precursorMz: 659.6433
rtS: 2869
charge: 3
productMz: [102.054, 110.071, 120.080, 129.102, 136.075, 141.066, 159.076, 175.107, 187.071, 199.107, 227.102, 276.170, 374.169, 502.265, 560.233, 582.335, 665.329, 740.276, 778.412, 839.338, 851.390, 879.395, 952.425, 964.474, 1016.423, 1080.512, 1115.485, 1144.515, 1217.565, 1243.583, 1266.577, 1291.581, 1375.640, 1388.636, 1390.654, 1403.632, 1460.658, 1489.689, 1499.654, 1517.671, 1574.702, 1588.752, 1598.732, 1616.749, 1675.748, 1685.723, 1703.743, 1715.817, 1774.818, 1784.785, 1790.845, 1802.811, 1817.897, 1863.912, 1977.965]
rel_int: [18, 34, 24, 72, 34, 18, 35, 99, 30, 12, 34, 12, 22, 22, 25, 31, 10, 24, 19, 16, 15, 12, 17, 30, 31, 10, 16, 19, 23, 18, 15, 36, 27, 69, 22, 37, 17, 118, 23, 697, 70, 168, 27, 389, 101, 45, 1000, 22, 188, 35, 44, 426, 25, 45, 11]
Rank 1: GEPEFKYIGNMHGNEVVG [0.99]
PTMs: none
Elemental formula: C87H129N23O28S
Theoretical neutral mass: 1975.9098 Da
Error: -0.9 ppm
Intensity explained: 56%
Protein match: Carboxypeptidase D (CPD, E1BLR9)
Residues whose order the peaks leave open: G1-E2, P3-F5, K6-Y7, G9-M11, V17-G18
Interpreted peaks: imm(E) = 102.054, imm(H) = 110.071, imm(F) = 120.080, imm(Y) = 136.075, a2 = 159.076, y2 = 175.107, b2 = 187.071, int. EP-CO = 199.107, int. EP = 227.102, int. FK = 276.170, int. PEF = 374.169, int. PEFK = 502.265, b5 = 560.233, int. PEFKY = 665.329, int. PEFKYI = 778.412, b7 = 851.390, b8 = 964.474, b11 = 1266.577, a12 = 1375.640, b12 = 1403.632, b13 = 1460.658, b14 = 1574.702, a15 = 1675.748, b15-H2O = 1685.723, b15 = 1703.743, a16 = 1774.818, b16-H2O = 1784.785, y16 = 1790.845, b16 = 1802.811

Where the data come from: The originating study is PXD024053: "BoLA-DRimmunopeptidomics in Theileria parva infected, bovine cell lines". Sample organism: Bos taurus. Cell lysis, BoLA-I depletion then BoLA-DR immunoaffinity capture (ILA-21), acid elution, RP-HPLC fractionation with odd/even pooling; nanoLC-MS/MS on PepMap C18, HCD top20 on Orbitrap Fusion Lumos or Q Exactive HF-X. Prep note: protease digestion skipped.